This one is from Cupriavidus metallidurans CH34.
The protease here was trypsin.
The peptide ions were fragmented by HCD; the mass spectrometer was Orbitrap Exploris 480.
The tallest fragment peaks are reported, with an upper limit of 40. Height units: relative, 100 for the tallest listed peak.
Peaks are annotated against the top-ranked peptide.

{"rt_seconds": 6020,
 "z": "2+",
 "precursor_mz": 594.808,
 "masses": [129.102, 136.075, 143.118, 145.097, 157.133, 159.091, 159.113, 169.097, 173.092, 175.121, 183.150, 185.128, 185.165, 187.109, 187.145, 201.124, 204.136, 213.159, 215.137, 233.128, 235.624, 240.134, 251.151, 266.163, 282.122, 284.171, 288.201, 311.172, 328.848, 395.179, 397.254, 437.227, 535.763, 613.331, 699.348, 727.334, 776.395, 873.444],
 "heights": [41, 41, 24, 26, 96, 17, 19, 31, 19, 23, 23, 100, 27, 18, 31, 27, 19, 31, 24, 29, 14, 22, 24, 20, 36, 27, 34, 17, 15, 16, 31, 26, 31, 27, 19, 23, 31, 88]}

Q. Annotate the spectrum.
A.
y2 284.171
y3 397.254
y5 613.331
y6 776.395
y7 873.444
y7 2+ 437.227
b2 185.128
y1-H2O 129.102
y2-H2O 266.163
a2 157.133
LH internal 251.151
immonium Y 136.075

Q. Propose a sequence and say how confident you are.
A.
1) ALMPYTDLHK (99%)

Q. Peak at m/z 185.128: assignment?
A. For m/z 185.128, the assignment is b2: the first 2 residues (AL), charge 1+.

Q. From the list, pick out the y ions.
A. y2, y3, y5, y6 and y7.

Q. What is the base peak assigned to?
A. The ion at m/z 185.128 is b2, corresponding to the first 2 residues (AL), charge 1+.